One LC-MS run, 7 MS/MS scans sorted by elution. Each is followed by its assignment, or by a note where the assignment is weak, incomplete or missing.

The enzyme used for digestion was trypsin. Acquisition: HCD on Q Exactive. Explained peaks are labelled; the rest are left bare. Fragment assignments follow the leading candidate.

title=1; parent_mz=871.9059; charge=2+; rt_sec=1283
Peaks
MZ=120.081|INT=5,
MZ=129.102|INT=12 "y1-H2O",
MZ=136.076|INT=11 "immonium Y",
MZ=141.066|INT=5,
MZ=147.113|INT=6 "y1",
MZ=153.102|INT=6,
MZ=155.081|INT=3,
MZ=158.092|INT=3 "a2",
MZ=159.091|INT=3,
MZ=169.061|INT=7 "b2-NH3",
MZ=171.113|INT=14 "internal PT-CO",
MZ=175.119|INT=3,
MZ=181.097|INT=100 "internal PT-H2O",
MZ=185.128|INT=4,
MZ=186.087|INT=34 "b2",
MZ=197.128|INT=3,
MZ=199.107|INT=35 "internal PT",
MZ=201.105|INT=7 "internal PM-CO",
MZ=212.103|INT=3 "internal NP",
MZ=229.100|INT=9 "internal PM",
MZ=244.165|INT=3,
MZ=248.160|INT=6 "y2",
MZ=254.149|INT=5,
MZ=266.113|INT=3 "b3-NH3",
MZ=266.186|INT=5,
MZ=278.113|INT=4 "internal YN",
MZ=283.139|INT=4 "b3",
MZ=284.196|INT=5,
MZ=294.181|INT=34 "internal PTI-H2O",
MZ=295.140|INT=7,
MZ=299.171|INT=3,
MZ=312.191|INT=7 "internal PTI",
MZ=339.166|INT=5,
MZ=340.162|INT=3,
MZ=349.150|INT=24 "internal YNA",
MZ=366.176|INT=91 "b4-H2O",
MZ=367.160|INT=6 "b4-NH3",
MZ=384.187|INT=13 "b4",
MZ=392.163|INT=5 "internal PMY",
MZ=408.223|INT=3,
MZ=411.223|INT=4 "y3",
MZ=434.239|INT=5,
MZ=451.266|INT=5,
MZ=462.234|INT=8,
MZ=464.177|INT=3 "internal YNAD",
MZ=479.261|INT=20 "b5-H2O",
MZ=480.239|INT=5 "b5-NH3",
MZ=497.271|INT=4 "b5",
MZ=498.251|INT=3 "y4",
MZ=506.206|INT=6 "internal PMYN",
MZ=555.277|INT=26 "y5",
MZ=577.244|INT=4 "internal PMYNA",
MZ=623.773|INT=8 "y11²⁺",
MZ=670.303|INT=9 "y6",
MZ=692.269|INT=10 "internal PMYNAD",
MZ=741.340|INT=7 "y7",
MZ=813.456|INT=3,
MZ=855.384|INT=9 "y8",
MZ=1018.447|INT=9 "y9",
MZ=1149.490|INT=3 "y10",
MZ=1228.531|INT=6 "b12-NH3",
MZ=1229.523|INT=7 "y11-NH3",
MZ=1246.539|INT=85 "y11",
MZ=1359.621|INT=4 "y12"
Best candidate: ANPTIPMYNADGSYTK [75%]; alternatively none of these [25%]

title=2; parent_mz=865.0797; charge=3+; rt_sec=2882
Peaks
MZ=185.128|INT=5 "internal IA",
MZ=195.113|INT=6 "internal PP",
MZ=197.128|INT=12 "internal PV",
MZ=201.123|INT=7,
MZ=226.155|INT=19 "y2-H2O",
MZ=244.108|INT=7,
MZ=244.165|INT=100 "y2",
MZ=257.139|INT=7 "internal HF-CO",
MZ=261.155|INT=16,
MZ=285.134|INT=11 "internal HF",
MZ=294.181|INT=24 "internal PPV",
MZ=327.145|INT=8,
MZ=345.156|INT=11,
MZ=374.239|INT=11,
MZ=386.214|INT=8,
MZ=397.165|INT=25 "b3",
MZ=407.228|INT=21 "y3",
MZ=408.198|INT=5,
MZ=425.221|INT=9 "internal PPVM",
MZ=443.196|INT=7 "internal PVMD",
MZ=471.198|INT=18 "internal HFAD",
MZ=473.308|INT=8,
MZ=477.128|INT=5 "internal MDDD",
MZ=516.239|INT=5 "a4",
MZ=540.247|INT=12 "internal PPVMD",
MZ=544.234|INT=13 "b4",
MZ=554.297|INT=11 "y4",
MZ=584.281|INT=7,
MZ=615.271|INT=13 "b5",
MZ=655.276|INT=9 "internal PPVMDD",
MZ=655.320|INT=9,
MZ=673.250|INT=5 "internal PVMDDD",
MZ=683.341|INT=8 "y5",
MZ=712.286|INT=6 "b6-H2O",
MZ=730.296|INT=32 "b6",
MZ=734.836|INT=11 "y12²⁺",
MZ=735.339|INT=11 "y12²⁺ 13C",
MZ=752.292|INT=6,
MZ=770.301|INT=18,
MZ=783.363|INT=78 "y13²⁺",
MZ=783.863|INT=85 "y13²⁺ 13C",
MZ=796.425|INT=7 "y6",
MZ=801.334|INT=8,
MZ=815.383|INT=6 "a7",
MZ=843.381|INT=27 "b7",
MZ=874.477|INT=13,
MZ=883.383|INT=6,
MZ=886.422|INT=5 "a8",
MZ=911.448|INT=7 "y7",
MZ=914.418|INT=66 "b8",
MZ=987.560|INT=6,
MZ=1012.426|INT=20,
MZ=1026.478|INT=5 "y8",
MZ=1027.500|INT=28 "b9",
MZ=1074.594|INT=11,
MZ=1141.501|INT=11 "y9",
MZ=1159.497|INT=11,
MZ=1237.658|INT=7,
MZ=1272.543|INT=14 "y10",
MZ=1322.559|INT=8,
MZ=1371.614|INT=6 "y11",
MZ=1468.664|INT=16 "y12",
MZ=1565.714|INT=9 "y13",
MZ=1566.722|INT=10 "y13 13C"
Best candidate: MQHFADIALPPVMDDDIEFYPK selected as M+1 [99%]
Order not shown by the fragments: M1-H3, P21-K22

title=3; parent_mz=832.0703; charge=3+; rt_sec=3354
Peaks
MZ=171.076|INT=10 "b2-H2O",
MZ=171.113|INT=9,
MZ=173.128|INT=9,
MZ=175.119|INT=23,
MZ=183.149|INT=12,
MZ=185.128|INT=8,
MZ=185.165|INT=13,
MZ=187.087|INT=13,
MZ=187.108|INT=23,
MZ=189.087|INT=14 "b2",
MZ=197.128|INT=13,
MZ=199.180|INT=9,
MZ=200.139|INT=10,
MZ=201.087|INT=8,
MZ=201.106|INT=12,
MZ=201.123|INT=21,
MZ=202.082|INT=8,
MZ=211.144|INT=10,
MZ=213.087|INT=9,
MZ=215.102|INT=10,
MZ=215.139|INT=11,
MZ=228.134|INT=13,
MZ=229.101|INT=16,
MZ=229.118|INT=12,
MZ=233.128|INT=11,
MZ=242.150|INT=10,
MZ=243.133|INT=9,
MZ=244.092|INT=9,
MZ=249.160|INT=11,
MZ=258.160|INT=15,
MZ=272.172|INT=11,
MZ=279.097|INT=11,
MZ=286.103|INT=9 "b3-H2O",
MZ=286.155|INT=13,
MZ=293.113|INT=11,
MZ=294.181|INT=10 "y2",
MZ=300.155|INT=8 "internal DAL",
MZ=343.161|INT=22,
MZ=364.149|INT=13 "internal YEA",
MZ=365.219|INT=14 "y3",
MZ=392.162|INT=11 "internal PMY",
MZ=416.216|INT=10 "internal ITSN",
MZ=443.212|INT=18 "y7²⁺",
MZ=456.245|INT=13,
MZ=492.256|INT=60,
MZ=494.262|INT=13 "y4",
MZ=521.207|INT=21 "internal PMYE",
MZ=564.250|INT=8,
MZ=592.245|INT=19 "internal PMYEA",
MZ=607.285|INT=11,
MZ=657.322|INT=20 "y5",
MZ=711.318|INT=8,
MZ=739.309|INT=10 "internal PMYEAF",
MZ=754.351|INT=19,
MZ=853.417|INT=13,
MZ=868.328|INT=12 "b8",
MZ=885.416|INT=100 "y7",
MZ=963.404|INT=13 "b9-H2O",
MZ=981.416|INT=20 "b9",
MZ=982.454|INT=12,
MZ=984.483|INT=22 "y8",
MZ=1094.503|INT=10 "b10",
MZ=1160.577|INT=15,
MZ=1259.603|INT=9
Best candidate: TSDSQYDALITSNLVPMYEAFK selected as M+1 [90%]
Order not shown by the fragments: T1-S2, D3-A8, T11-L14, P16-M17, F21-K22

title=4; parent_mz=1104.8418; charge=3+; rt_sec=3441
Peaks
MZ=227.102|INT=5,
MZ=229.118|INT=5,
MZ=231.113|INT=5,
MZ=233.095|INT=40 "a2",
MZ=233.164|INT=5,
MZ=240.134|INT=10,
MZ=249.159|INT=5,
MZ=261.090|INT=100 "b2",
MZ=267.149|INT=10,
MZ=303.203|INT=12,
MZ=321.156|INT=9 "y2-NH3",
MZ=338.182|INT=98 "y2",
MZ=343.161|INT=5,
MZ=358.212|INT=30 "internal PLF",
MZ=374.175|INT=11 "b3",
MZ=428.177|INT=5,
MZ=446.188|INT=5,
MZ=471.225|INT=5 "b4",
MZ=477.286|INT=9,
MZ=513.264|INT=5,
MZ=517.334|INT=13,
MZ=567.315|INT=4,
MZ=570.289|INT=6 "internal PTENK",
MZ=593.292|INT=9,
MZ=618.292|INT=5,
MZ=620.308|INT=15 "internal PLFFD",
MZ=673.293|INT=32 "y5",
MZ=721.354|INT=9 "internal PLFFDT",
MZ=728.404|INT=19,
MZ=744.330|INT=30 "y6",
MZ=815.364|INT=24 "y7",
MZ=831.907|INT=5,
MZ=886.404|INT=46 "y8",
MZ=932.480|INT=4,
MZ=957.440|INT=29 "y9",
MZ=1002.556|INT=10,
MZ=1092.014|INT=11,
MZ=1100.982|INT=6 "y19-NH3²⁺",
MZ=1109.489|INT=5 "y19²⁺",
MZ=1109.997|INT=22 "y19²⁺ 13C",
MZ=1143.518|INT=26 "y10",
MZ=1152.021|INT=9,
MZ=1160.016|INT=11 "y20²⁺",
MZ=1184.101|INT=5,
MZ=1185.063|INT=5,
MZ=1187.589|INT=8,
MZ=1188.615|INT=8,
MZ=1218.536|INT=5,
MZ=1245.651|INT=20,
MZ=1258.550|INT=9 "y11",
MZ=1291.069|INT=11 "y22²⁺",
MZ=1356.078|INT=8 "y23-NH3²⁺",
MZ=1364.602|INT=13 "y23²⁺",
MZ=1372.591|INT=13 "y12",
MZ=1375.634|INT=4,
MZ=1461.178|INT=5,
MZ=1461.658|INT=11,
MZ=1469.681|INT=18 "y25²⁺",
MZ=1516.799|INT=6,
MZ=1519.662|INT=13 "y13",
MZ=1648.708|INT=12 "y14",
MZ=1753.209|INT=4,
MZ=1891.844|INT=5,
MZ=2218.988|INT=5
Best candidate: MEIPLFFDTPTENKEFNDWAAAAGYDYR selected as M+1 [99%]
Order not shown by the fragments: M1-E2, F7-D8, P10-K14, G24-D26, Y27-R28

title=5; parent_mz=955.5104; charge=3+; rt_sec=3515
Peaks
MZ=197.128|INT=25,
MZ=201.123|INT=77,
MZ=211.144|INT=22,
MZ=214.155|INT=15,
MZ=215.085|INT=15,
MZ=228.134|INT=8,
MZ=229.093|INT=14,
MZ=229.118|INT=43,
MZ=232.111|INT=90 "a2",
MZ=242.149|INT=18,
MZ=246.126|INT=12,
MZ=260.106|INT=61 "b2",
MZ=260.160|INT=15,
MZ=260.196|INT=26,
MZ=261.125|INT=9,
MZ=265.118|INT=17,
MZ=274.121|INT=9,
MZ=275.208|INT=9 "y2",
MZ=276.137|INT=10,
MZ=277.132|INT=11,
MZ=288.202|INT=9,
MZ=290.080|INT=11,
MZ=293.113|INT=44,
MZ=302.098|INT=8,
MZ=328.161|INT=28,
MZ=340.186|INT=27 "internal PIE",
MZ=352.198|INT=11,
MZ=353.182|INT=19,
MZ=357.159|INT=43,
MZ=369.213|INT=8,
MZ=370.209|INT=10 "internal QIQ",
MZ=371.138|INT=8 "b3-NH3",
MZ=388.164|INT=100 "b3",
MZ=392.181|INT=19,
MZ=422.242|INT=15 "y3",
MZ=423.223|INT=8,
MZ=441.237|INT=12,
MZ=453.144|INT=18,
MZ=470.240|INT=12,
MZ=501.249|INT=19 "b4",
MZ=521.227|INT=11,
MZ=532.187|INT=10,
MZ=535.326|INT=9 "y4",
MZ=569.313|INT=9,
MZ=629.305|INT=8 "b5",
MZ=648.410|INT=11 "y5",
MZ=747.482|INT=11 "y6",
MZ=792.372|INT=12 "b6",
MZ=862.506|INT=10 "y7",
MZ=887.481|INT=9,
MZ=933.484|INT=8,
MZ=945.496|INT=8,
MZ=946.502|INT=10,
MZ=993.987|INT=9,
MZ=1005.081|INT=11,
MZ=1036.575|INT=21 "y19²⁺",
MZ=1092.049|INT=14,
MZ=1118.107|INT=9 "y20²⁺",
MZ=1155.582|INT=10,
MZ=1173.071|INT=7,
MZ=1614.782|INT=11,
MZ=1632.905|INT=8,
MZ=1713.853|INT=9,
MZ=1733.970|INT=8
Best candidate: C(+57.02)VQIQYPIETGPGFNALIDVLLM(+15.99)KK selected as M+1 [90%]
Order not shown by the fragments: C1-V2, P7-I18

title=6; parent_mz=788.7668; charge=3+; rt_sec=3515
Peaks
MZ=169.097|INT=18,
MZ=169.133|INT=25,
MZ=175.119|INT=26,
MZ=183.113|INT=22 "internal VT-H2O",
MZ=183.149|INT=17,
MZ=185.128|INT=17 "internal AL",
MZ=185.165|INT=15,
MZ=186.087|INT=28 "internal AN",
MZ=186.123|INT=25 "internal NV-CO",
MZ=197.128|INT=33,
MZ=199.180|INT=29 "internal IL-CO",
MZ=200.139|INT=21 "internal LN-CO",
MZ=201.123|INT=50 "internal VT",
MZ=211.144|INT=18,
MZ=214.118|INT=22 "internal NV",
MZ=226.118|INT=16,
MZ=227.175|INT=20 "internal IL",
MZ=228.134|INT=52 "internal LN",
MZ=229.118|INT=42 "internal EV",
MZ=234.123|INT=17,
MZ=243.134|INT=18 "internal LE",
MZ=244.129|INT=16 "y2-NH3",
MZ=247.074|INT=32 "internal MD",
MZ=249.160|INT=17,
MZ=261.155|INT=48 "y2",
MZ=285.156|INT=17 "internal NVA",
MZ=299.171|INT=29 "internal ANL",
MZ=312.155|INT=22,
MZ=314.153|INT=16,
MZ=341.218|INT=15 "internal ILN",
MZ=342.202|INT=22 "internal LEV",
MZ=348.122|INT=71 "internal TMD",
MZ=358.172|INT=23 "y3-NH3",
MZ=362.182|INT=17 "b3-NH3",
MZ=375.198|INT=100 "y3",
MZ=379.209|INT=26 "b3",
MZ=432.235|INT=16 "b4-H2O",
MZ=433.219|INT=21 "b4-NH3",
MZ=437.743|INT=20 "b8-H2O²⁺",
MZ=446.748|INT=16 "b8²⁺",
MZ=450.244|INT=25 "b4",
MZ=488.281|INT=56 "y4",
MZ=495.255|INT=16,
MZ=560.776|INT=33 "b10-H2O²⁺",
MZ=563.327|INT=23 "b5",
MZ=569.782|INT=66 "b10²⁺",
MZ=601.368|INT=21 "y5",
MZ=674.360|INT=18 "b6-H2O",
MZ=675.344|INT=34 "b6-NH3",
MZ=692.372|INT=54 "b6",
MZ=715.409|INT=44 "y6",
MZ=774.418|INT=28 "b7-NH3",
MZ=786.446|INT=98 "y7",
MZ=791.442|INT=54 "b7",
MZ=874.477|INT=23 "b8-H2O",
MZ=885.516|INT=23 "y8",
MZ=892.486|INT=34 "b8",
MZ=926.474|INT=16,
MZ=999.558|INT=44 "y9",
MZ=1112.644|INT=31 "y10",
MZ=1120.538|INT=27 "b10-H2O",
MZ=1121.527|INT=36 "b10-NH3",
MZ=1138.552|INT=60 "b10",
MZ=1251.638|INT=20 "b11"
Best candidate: QIHALEVTMDILNVANLLNNK selected as M+1 [99%]
Order not shown by the fragments: Q1-H3, M9-D10, N20-K21

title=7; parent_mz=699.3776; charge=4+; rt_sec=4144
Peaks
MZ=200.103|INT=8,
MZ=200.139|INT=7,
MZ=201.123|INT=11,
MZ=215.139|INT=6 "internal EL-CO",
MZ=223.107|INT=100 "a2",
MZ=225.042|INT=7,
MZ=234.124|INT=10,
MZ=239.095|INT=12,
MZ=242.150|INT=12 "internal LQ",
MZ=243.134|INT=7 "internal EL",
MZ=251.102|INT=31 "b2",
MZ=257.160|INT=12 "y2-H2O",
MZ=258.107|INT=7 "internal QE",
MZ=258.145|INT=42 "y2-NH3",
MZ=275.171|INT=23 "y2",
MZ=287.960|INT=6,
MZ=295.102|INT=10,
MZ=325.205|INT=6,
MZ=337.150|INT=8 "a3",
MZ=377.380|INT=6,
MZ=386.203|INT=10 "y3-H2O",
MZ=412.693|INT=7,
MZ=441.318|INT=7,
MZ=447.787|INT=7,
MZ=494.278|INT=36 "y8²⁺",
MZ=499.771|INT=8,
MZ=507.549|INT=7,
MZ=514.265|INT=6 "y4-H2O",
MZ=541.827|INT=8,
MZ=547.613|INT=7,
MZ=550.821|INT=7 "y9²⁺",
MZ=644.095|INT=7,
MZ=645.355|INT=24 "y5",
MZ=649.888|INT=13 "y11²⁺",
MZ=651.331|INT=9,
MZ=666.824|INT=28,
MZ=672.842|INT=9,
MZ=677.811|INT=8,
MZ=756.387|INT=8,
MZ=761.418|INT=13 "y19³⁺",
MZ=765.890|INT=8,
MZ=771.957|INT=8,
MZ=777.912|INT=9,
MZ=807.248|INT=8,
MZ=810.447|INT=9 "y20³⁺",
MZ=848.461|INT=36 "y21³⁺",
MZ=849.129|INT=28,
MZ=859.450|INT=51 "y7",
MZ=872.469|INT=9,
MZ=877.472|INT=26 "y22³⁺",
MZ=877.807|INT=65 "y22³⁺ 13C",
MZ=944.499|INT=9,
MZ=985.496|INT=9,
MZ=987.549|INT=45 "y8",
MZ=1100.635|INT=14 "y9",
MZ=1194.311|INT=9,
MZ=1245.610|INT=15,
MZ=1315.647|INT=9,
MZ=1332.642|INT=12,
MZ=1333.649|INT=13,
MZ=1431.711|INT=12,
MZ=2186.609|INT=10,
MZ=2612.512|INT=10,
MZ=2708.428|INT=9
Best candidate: YSNFDILRDELEVVLKDVLQEQK selected as M+1 [85%]; alternatively none of these [15%]
Order not shown by the fragments: D5-E12, D17-V18, L19-E21, Q22-K23